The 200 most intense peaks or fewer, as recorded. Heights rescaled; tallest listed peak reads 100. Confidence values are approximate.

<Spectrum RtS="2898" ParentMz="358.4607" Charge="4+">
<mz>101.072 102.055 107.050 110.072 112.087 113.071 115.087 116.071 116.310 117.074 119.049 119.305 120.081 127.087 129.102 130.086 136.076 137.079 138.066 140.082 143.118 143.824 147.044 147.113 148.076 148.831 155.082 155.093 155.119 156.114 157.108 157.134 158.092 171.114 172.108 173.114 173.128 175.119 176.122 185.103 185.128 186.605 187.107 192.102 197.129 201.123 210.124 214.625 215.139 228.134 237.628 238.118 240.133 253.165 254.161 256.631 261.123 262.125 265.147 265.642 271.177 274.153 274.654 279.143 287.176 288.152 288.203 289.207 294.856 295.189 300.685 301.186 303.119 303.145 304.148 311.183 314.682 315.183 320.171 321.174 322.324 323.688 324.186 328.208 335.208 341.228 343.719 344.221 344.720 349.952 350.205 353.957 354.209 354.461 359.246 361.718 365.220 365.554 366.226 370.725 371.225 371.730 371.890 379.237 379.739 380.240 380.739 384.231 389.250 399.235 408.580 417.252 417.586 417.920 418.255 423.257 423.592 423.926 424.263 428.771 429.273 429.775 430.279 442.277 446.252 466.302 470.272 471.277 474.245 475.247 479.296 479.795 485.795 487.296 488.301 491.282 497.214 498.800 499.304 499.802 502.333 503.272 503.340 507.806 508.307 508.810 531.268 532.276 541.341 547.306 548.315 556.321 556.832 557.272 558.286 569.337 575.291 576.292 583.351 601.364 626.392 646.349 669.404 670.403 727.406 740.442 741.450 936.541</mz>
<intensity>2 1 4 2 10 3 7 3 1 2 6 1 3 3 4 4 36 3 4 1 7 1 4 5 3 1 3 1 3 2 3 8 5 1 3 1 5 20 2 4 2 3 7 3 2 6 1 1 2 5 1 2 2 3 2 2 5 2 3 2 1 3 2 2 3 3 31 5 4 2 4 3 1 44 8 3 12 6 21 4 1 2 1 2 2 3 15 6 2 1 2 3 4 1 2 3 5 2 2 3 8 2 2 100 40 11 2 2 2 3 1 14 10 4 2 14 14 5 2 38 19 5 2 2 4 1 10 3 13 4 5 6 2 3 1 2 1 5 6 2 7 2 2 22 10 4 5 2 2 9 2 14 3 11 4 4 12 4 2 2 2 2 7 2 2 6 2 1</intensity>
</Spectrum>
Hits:
  YRPGTVALREIR (confident, 99%)
Mods: none
Calculated mass: 1429.8154 Da
Explained intensity: 70%
Cleavages seen: 10 of 11
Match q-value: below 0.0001
Residues whose order the peaks leave open: R9-E10
Fragment matches:
175.119  y1
288.203  y2
287.176  y4 2+
343.719  y5 2+
379.237  y6 2+
428.771  y7 2+
479.296  y8 2+
507.806  y9 2+
371.225  y10 3+
423.257  y11 3+
320.171  b2
474.245  b4
237.628  b4 2+
575.291  b5
288.152  b5 2+
157.108  y1-H2O
158.092  y1-NH3
271.177  y2-NH3
399.235  y3-H2O
556.321  y4-NH3
669.404  y5-NH3
335.208  y5-NH3 2+
740.442  y6-NH3
370.725  y6-NH3 2+
498.800  y9-H2O 2+
303.145  b2-NH3
279.143  b5-H2O 2+
446.252  a4
353.957  parent-H2O 4+
127.087  int. PG-CO
143.118  int. VA-CO
155.082  int. PG
157.134  int. AL-CO
171.114  int. VA
173.128  int. TV-CO
185.128  int. AL
201.123  int. TV
254.161  int. RP
311.183  int. RPG
341.228  int. ALR
470.272  int. ALRE
102.055  imm. E
112.087  imm. R-NH3
136.076  imm. Y
137.079  imm. Y 13C
176.122  y1 13C
289.207  y2 13C
304.148  b2-NH3 13C
321.174  b2 13C
344.221  y5 2+ 13C
344.720  y5 2+ 13C2
354.209  parent-H2O 4+ 13C
354.461  parent-H2O 4+ 13C2
379.739  y6 2+ 13C
380.240  y6 2+ 13C2
380.739  y6 2+ 13C3
423.592  y11 3+ 13C
423.926  y11 3+ 13C2
424.263  y11 3+ 13C3
429.273  y7 2+ 13C
429.775  y7 2+ 13C2
430.279  y7 2+ 13C3
471.277  int. ALRE 13C
475.247  b4 13C
479.795  y8 2+ 13C
499.304  y9-H2O 2+ 13C
499.802  y9-H2O 2+ 13C2
508.307  y9 2+ 13C
508.810  y9 2+ 13C2
576.292  b5 13C
670.403  y5-NH3 13C
741.450  y6-NH3 13C

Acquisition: Organism of origin: Mus musculus. Sample details: material: retina; genotype: wild type; health: healthy; time: postnatal day 38; setting: dark rearing to postnatal day 28, then cyclic light rearing for 9 days; sex: female. Proteolysis was carried out with trypsin. Spectra were acquired by HCD fragmentation; the instrument was Q Exactive.